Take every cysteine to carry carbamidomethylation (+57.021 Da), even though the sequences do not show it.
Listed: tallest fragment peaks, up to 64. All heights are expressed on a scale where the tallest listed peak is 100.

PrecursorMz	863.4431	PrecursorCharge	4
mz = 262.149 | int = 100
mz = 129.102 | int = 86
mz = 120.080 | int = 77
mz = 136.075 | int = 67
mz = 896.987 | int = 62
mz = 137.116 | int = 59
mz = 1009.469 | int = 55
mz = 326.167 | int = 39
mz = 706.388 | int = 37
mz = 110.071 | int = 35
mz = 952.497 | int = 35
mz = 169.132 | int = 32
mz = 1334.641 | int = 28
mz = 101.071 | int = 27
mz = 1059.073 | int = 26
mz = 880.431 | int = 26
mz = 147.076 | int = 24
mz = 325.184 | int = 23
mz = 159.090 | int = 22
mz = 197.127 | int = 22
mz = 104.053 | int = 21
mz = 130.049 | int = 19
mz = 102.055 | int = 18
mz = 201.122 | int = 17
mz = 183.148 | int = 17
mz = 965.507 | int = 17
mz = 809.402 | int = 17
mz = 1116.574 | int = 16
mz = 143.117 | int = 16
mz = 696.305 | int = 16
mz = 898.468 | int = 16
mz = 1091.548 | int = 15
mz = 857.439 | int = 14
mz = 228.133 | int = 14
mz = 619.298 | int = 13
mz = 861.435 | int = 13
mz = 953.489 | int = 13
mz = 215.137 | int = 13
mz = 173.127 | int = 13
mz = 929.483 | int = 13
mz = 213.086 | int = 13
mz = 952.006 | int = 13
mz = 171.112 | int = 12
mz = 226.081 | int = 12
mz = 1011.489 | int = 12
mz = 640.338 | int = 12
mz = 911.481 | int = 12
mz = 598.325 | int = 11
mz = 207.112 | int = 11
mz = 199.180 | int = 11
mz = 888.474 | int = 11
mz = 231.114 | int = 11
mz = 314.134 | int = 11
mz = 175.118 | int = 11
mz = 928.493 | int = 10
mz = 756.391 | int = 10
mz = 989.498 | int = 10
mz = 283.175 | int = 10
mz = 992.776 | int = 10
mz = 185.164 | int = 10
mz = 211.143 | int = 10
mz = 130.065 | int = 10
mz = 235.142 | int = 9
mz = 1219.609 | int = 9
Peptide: (ac)-SNPFAHLAEPLDPVQPGKKFFNLNKLEDSR
Estimated confidence: 90%
Modifications: acetylation on the N-terminus
Molecular formula: C157H240N42O46
Precursor error: -8.7 ppm
Share of listed intensity explained: 60%
Taxon: Homo sapiens
Order not shown by the fragments: N2-H6, P10-L11, P13-Q15, P16-L23, N24-K25, L26-D28
Fragment ions: y1 = 175.118 | y2 = 262.149 | y5 = 619.298 | y7 = 861.435 | y15²⁺ = 896.987 | y15³⁺ = 598.325 | y18²⁺ = 1059.073 | y18³⁺ = 706.388 | y19²⁺ = 1116.574 | b1 = 130.049 | b6 = 696.305 | b7 = 809.402 | b8 = 880.431 | b9 = 1009.469 | b11 = 1219.609 | b12 = 1334.641 | y15-NH3²⁺ = 888.474 | y16-H2O²⁺ = 952.006 | y16-NH3²⁺ = 952.497 | b2-H2O = 226.081 | a1 = 102.055 | int PV-CO = 169.132 | int PL-CO = 183.148 | int PV = 197.127 | int PL = 211.143 | int DP = 213.086 | int VQ = 228.133 | int PGK = 283.175 | int PVQ = 325.184 | int PLD = 326.167 | immonium Q = 101.071 | immonium H = 110.071 | immonium F = 120.080

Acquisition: The sample was prepared from Homo sapiens. Sample conditions: material: cell lysate; method: SILAC, Q Exactive; silac pair: MCF-10A vs MCF-7. Cleavage enzyme: trypsin. Peptides were fragmented with HCD.